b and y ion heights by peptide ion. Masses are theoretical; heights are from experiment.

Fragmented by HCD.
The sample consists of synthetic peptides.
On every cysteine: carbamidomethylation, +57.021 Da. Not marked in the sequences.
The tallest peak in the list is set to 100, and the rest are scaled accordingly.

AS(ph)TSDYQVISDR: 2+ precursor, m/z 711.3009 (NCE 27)
175.1190: 10 (y1)
239.0428: 4 (b2)
290.1459: 10 (y2)
377.1779: 100 (y3)
490.2620: 90 (y4)
541.7593: 4 (y9^2)
589.3304: 72 (y5)
717.3890: 72 (y6)
880.4523: 60 (y7)
995.4792: 42 (y8)
1082.5112: 53 (y9)
1183.5590: 10 (y10)

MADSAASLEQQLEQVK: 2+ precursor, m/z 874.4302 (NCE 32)
147.1128: 32 (y1)
203.0849: 46 (b2)
246.1812: 27 (y2)
318.1118: 60 (b3)
374.2398: 33 (y3)
405.1439: 29 (b4)
476.1810: 32 (b5)
503.2824: 57 (y4)
547.2181: 17 (b6)
601.3248: 1 (y10^2)
616.3665: 42 (y5)
634.2501: 10 (b7)
744.4250: 28 (y6)
747.3342: 4 (b8)
872.4836: 42 (y7)
876.3768: 4 (b9)
1001.5262: 82 (y8)
1004.4354: 3 (b10)
1114.6102: 49 (y9)
1132.4939: 3 (b11)
1201.6423: 100 (y10)
1245.5780: 2 (b12)
1272.6794: 79 (y11)
1343.7166: 23 (y12)
1430.7485: 11 (y13)
1545.7755: 10 (y14)
1616.8126: 3 (y15)

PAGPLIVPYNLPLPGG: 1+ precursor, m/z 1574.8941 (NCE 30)
226.1186: 6 (b3)
230.1135: 32 (y3)
436.2554: 41 (b5)
440.2504: 27 (y5)
549.3395: 72 (b6)
553.3344: 7 (y6)
648.4079: 100 (b7)
745.4607: 7 (b8)
908.5240: 11 (b9)
927.4935: 38 (y9)
1022.5670: 11 (b10)
1135.6510: 31 (b11)
1345.7878: 7 (b13)

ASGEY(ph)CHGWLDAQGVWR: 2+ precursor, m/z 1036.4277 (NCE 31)
175.1190: 27 (y1)
345.1405: 5 (b4)
361.1983: 19 (y2)
517.2881: 27 (y4)
645.3467: 14 (y5)
662.8309: 6 (y11^2)
716.3839: 78 (y6)
831.4108: 41 (y7)
864.3611: 26 (y13^2)
885.2597: 32 (b7)
928.8823: 5 (y14^2)
942.2812: 24 (b8)
944.4948: 45 (y8)
957.3931: 38 (y15^2)
1000.9091: 19 (y16^2)
1128.3605: 16 (b9)
1130.5741: 28 (y9)
1187.5956: 100 (y10)
1241.4446: 8 (b10)
1324.6545: 39 (y11)
1356.4714: 27 (b11)

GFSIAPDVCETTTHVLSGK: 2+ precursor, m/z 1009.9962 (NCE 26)
204.1343: 2 (y2)
205.0972: 2 (b2)
291.1663: 12 (y3)
292.1292: 16 (b3)
404.2504: 13 (y4)
405.2133: 12 (b4)
476.2504: 16 (b5)
503.3188: 4 (y5)
640.3777: 6 (y6)
666.3348: 4 (y12^2)
741.4254: 4 (y7)
772.3747: 100 (y14^2)
787.3985: 5 (b8)
807.8932: 52 (y15^2)
842.4730: 5 (y8)
864.4352: 10 (y16^2)
907.9513: 14 (y17^2)
936.9435: 2 (b18^2)
943.5208: 6 (y9)
981.4855: 2 (y18^2)
1072.5634: 5 (y10)
1232.5940: 18 (y11)
1331.6624: 6 (y12)
1446.6893: 2 (y13)
1543.7421: 60 (y14)
1614.7792: 11 (y15)
1615.7421: 7 (b15)

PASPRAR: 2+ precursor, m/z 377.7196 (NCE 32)
169.0972: 100 (b2)
175.1190: 58 (y1)
246.1561: 16 (y2)
250.1586: 36 (y4^2)
256.1292: 16 (b3)
293.6746: 55 (y5^2)
329.1932: 24 (y6^2)
499.3099: 33 (y4)
580.3202: 16 (b6)
586.3420: 45 (y5)
657.3791: 89 (y6)